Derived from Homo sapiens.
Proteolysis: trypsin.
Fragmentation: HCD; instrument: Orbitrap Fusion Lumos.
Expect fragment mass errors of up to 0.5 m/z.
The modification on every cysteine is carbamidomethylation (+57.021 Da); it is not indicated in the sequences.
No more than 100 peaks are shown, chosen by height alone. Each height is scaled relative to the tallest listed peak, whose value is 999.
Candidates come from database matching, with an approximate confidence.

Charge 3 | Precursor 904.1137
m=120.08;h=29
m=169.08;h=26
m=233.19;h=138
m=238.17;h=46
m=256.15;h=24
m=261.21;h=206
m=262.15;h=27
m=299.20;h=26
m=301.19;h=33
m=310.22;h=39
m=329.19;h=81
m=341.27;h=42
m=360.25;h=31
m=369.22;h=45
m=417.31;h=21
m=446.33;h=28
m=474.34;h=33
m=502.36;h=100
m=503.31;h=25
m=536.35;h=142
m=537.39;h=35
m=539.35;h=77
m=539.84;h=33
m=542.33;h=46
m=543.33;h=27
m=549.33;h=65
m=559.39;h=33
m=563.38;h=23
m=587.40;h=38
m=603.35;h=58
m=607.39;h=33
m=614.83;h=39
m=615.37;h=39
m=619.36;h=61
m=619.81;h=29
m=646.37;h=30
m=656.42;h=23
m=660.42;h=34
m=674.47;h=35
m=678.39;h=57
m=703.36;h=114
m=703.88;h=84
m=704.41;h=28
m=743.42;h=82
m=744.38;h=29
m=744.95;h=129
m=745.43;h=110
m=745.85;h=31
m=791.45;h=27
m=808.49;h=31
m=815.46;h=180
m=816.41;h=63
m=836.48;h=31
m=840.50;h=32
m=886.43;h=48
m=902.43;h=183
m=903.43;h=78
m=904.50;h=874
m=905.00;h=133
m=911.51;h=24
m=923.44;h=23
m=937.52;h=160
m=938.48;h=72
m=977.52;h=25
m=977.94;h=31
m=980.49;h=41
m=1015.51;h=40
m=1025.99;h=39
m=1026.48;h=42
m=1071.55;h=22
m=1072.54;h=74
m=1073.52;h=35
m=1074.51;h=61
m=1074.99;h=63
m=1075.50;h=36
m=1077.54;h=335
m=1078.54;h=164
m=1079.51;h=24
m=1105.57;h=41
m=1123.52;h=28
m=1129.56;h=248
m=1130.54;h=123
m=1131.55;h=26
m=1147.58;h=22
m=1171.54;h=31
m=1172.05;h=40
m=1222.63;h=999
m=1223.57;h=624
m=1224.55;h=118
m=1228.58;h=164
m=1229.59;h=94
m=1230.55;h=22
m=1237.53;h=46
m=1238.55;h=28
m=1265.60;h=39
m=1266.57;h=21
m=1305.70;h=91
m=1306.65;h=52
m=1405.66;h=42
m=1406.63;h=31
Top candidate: ASPLPPPPPPPGAEPACPGSSAAAPEYK
How sure: high, 99%
Not ruled out: none
Modifications: only the fixed ones; Elemental formula: C122H184N30O38S; Intensity explained: 21%; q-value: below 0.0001; Species: Homo sapiens
Labelled peaks: y2 310.22; y4 536.35; y5 607.39; y6 678.39; y9 923.44; y10 980.49; y11 1077.54; y12 1237.53; y14 1405.66; y14++ 703.36; y20++ 977.52; y21++ 1025.99; y22++ 1074.51; y24++ 1171.54; y25++ 1228.58; b3 256.15; b4 369.22; b6 563.38; b12 1105.57; b14 1305.70; b3-H2O 238.17; y4 isotope 537.39; y11 isotope 1078.54; y12 isotope 1238.55; b14 isotope 1306.65; y14 isotope 1406.63